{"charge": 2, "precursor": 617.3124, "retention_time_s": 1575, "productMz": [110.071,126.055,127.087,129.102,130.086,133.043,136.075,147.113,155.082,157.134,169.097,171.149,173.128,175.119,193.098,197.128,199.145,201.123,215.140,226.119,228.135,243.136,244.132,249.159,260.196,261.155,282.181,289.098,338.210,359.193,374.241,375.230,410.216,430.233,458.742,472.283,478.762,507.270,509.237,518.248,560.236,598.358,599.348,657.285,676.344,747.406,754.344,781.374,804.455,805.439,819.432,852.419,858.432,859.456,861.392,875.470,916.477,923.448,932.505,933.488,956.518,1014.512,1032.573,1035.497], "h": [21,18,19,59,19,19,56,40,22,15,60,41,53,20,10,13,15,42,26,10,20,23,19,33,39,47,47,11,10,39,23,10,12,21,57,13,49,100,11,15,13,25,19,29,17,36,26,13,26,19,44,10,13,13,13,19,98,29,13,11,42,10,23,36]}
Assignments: 147.11 = y1 +K | 260.20 = y2 +L | 375.23 = y3 +N[Deamidated] | 472.28 = y4 +P | 819.43 = y7 +PSY | 410.22 = y7++ | 916.48 = y8 +P | 458.74 = y8++ | 507.27 = y9++ +P | 129.10 = y1-H2O | 130.09 = y1-NH3 | 193.10 = a2 | 560.24 = int PSYPN[Deamidated] | 657.29 = int PPSYPN[Deamidated] | 136.08 = Y immonium
Peptide: YGPPPSYPN[Deamidated]LK
Match probability: 98%
PTMs: deamidation on N9
Formula: C59H84N12O17
Error: +2.0 ppm
Bonds covered: 7 of 10
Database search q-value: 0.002
Protein match: Splicing factor 3B subunit 2 (SF3B2, Q13435)
Location: 639-649
Protein's organism: Homo sapiens
Neutral mass: 1232.610 Da

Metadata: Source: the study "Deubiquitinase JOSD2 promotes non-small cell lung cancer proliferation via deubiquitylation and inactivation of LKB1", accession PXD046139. organism=Homo sapiens. Recorded for this sample: material: cell lysate affinity pull-down. Protein digestion was performed with trypsin. The mass spectrometer used was Q Exactive Plus, with HCD as the fragmentation method.